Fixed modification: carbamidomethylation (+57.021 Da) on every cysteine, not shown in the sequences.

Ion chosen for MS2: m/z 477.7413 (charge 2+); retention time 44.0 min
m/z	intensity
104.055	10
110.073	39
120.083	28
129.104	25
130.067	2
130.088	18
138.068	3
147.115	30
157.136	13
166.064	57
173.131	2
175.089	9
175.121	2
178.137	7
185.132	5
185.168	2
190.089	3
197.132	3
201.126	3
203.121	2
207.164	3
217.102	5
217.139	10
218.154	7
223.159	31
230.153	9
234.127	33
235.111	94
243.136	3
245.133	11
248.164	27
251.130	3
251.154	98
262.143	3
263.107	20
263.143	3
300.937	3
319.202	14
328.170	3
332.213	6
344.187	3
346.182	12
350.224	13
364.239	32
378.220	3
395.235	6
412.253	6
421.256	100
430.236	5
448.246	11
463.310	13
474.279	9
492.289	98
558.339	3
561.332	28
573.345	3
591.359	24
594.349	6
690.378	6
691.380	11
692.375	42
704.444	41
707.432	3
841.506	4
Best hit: DFMLETAK
Match probability: 99%
Also possible: none close
PTMs: none | Formula: C42H67N9O14S | Precursor error: +15.9 ppm | Order taken from the database: D1-F2
Peak annotations: imm(M) at 104.055, imm(F) at 120.083, y1-H2O at 129.104, y1-NH3 at 130.088, y1 at 147.115, y2-NH3 at 201.126, y2 at 218.154, a2 at 235.111, b2 at 263.107, y3 at 319.202, internal-LET at 344.187, y4-H2O at 430.236, y4 at 448.246, y5 at 561.332, y6 at 692.375
Looks chimeric with: IHLVPFTK, 2+, precursor 477.80. Ions: y2 at 248.164, b2 at 251.154, b3 at 364.239, y3 at 395.235, b4 at 463.310, y4 at 492.289, y5 at 591.359, y6 at 704.444, b6 at 707.432, y7 at 841.506

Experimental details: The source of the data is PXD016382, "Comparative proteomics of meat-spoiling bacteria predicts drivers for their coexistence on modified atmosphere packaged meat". Recorded for this sample: material: bacterial cells; medium: meat simulation medium; time: exponential growth phase. Proteins were digested with trypsin. Fragment spectra were generated by HCD and measured on Q Exactive HF-X.